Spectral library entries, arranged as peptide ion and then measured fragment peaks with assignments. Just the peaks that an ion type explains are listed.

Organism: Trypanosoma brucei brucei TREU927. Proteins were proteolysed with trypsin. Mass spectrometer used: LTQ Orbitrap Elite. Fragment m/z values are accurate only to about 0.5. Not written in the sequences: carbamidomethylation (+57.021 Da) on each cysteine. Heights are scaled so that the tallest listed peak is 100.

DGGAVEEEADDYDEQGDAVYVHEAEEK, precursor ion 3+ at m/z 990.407
400.26 4 b5
511.25 4 b6-H2O
587.79 5 y10++
605.44 4 y5
658.39 3 b7
742.33 14 y6
787.34 4 b8
841.39 9 y7
858.40 6 b9
859.81 12 y15++
941.75 16 y16++
1004.56 11 y8
1056.74 35 y18++
1092.33 49 y19++
1147.60 11 y20-H2O++
1156.83 41 y20++
1174.66 6 y10
1212.36 22 y21-H2O++ or y21-NH3++
1221.35 50 y21++
1276.53 15 y22-H2O++
1285.87 100 y22++
1335.45 45 y23++
1347.66 6 b25++
Assignment confidence: confident